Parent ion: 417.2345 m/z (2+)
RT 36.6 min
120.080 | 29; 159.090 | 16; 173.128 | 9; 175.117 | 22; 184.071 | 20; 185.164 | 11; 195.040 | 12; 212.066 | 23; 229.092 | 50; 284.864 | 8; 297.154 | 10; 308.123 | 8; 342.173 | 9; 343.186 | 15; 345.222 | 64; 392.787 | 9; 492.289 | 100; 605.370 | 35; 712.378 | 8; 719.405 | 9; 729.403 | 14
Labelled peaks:
492.29	y4
345.22	y3
229.09	b2
605.37	y5
120.08	Imm-F
212.07	b2-NH3
175.12	y1
342.17	b3
719.41	y6
Proposed peptide: NNIFGIR
Probability: 0.98
Mods: none; Molecular formula: C37H60N12O10; Calculated monoisotopic mass: 832.4555 Da; Error: -1.3 ppm; Explained intensity: 71%; Bonds covered: 5 of 6; Source protein: Domain of unknown function DB domain-containing protein (CELE_ZK1010.4, O18283); Position in protein: 101-107; Measured neutral mass: 832.454 Da; Order not shown by the fragments: G5-I6

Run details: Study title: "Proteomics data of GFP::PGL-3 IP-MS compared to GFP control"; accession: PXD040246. Origin (species): Caenorhabditis elegans. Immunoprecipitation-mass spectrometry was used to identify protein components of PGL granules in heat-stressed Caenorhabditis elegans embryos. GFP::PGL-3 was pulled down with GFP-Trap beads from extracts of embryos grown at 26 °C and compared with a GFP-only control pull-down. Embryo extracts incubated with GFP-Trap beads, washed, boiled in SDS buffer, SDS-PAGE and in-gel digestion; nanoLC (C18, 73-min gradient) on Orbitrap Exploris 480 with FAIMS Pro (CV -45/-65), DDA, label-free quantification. Conditions of this sample: material: embryos; treatment: heat stress (26 °C); extract: GFP-Trap immunoprecipitation. Proteins were cut into peptides with trypsin. MS2 spectra: HCD, acquired on Orbitrap Exploris 480.